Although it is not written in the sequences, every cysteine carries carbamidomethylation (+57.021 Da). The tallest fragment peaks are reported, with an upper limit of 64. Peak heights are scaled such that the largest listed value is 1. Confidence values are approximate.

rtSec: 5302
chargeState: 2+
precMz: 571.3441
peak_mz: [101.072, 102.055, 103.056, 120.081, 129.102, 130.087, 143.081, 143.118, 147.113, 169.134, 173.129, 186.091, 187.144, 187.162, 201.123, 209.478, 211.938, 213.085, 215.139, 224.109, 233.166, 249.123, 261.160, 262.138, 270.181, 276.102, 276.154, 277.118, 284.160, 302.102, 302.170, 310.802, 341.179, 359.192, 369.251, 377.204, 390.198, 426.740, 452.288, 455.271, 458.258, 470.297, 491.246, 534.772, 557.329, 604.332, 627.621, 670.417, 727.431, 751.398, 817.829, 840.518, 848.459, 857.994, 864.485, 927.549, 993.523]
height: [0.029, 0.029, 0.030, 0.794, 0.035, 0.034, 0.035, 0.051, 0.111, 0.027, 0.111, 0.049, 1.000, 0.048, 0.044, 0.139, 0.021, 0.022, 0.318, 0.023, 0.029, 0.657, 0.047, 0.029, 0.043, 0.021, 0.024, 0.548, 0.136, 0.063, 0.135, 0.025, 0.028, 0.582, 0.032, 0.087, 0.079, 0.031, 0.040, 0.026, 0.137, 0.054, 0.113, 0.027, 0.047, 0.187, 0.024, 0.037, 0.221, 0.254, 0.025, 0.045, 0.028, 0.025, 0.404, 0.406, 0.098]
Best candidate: TLSLGLVVPDK (confidence 0.98)
Theoretical neutral mass: 1140.6754 Da
Bonds covered: 9 of 10
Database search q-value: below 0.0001
Precursor neutral mass: 1140.674 Da
Order not fixed by the main ion series: T1-L2
Explained peaks: 129.102 -> y1-H2O+; 130.087 -> y1-NH3+; 147.113 -> y1+; 173.129 -> int. LS-CO; 187.144 -> a2+; 201.123 -> int. LS; 213.085 -> int. PD; 215.139 -> b2+; 262.138 -> y2+; 270.181 -> int. GLV; 284.160 -> b3-H2O+; 302.170 -> b3+; 341.179 -> y3-H2O+; 359.192 -> y3+; 369.251 -> int. GLVV; 455.271 -> y9-H2O++; 458.258 -> y4+; 557.329 -> y5+; 670.417 -> y6+; 727.431 -> y7+; 840.518 -> y8+; 927.549 -> y9+
Likely interfering peptide: FELFLNTEK (2+), giving 276.154 -> y2+; 277.118 -> b2+; 377.204 -> y3+; 491.246 -> y4+; 604.332 -> y5+; 751.398 -> y6+; 864.485 -> y7+; 993.523 -> y8+

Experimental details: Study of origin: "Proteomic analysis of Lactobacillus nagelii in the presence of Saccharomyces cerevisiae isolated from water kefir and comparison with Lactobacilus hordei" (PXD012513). Conditions of this sample: organism: Liquorilactobacillus hordei; strain: TMW 1.1822; material: whole culture cells; treatment: none (single culture); time: 10 hour; medium: water kefir medium. Proteins were proteolysed with trypsin. Instrument used: Q Exactive HF. Fragmentation used: HCD.